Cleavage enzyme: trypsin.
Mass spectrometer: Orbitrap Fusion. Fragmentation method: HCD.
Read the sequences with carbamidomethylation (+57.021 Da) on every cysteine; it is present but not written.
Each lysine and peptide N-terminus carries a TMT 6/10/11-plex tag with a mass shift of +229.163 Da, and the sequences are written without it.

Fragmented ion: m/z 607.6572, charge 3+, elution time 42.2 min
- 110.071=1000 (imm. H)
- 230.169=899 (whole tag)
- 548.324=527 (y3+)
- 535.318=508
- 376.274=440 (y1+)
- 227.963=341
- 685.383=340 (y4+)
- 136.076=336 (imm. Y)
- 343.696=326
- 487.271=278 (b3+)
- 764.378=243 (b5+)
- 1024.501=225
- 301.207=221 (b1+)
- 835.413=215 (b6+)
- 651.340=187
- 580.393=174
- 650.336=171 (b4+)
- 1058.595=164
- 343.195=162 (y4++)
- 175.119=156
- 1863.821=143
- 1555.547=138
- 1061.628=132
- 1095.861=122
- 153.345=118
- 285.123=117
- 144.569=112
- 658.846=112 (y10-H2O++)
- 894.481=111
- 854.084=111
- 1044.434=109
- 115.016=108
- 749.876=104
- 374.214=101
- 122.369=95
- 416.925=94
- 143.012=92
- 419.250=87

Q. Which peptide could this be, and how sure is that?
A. {"AEGYNATSIHGDK": "99%"}

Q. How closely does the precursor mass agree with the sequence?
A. The expected m/z is 607.6563, making the error +1.5 ppm.

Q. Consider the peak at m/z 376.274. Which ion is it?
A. The peak at m/z 376.274 is assigned to y1+, which represents the last residue (K), charge 1+.

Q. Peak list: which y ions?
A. y1, y3 and y4.

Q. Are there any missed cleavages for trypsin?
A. None were missed.